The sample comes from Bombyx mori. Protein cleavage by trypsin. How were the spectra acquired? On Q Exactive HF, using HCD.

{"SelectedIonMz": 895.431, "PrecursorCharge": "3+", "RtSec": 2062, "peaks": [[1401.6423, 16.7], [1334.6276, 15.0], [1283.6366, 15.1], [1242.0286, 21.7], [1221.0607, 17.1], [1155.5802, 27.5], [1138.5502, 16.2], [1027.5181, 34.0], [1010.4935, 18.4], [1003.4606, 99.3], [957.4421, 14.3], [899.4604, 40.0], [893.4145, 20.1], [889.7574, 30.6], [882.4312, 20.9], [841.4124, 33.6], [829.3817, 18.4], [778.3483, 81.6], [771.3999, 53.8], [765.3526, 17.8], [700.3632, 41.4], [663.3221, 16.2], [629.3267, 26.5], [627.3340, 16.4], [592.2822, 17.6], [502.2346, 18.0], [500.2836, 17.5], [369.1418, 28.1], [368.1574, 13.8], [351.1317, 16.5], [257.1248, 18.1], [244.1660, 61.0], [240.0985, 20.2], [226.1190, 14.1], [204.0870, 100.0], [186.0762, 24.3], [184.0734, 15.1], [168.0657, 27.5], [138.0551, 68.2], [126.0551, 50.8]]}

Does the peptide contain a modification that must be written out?
No, there is none to report.

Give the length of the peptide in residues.
24 residues long.

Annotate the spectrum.
y2: 244.17
y4: 500.28
y5: 629.33
y6: 700.36
y7: 771.40
y8: 899.46
y9: 1027.52
y10: 1155.58
y11: 1283.64
y15²⁺: 841.41
b5: 592.28
b6: 663.32
b7: 778.35
b9: 1003.46
b9²⁺: 502.23
b13: 1401.64
b14²⁺: 765.35
b15²⁺: 829.38
b16²⁺: 893.41
b17²⁺: 957.44
b22²⁺: 1221.06
y8-NH3: 882.43
y9-NH3: 1010.49
y10-NH3: 1138.55
parent-NH3³⁺: 889.76
internal PQ: 226.12
internal QQ: 257.12

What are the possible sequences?
  TPQQHADPQPTAEQQQQAAEQQPK, very strong, 99%

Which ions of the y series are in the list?
y2, y4, y5, y6, y7, y8, y9, y10, y11 and y15.